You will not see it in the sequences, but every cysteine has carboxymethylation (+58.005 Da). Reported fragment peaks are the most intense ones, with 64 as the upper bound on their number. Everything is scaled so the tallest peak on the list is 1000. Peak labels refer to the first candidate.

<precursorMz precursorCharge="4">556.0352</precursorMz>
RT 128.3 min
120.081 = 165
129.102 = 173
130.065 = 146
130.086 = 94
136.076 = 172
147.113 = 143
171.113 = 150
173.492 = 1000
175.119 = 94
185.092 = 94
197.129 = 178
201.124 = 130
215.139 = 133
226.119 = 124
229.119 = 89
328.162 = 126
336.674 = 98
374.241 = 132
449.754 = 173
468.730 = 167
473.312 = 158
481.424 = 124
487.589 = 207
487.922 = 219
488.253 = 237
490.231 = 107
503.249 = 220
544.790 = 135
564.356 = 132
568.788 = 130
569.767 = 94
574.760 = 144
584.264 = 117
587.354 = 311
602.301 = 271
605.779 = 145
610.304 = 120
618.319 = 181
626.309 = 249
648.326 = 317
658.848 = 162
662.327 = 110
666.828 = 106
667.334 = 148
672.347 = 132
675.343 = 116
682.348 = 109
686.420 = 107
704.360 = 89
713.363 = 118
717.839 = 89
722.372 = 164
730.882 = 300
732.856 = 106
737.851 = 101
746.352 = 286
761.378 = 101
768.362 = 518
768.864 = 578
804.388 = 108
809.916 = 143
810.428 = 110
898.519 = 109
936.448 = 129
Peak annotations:
| m/z | ion |
|---|---|
| 147.113 | y1 +K |
| 374.241 | y3 +NL |
| 473.312 | y4 +V |
| 587.354 | y5 +N |
| 686.420 | y6 +V |
| 936.448 | y8 +PD(+37.95) |
| 468.730 | y8++ |
| 568.788 | y10++ +SI |
| 618.319 | y11++ +V |
| 682.348 | y12++ +Q |
| 730.882 | y13++ +P |
| 809.916 | y15++ +SA |
| 490.231 | b5 |
| 761.378 | b8 +ISA |
| 129.102 | y1-H2O |
| 130.086 | y1-NH3 |
| 722.372 | y13-NH3++ |
| 672.347 | b7-H2O |
| 171.113 | a2 |
| 328.162 | internal NVN |
| 120.081 | Imm-F |
Suggested sequence: TPSFGISAPQVSIPDVNVNLK + a calcium ion in place of two protons (+37.947 Da) (site open), probability 0.90
Protein's organism: Homo sapiens

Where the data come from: The sample was taken from Homo sapiens. Conditions of this sample: material: immortalized podocytes, streptavidin pulldown; treatment: BioID bait Rac1; genotype: nucleotide-free mutant. The digestion used trypsin. The peptides were measured on Orbitrap Fusion.